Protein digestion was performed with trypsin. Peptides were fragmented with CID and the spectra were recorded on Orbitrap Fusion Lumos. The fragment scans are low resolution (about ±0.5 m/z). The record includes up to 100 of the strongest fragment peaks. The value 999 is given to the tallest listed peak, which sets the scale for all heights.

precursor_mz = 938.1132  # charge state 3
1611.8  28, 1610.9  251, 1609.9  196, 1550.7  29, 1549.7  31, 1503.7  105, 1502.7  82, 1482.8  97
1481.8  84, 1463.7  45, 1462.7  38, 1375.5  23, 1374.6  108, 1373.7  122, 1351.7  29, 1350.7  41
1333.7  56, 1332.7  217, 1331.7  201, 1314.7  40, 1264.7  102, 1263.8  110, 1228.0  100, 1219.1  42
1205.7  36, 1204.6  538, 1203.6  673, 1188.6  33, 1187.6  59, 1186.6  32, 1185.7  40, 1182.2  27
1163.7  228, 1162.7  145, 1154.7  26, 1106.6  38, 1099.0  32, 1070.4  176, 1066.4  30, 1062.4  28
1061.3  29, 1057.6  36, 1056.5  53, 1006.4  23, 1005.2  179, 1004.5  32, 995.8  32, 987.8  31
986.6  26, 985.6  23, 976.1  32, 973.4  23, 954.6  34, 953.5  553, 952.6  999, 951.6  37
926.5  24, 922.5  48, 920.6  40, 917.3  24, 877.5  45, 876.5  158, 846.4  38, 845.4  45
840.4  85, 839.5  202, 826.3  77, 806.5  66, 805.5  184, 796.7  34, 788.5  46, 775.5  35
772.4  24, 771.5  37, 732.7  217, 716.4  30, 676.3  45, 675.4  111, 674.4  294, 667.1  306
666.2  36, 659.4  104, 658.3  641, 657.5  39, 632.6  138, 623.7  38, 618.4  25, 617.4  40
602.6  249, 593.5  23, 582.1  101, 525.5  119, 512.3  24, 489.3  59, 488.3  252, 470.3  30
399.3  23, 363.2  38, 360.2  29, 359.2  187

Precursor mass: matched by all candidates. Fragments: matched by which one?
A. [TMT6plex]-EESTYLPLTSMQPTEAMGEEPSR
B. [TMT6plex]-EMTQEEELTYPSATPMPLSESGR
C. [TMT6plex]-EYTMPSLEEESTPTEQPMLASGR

Selected: A, [TMT6plex]-EESTYLPLTSMQPTEAMGEEPSR. Compare the matched b and y ions: 26 for A, 5 for B and 7 for C.

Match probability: 0.99
Peaks accounted for:
359.2	y3 or b1
488.3	y4 or b2
525.5	b7++
582.1	b8++
602.6	y11++
617.4	y5
632.6	b9++
658.3	b4-H2O
659.4	b4-H2O iso1
674.4	y6
675.4	y6 iso1
732.7	b11-H2O++
775.5	y14++
805.5	b12++ or y7
839.5	b5
840.4	b5 iso1
876.5	y8
877.5	y8 iso1
952.6	b6
953.5	b6 iso1
1070.4	b17++
1106.6	y10
1162.7	b8
1203.6	y11
1204.6	y11 iso1
1228.0	y22++ or b20++
1263.8	b9
1264.7	b9 iso1
1331.7	y12
1332.7	b10-H2O
1333.7	b10-H2O iso1
1350.7	b10
1351.7	b10 iso1
1462.7	y13
1481.8	b11
1482.8	b11 iso1
1549.7	y14
1550.7	y14 iso1
1609.9	b12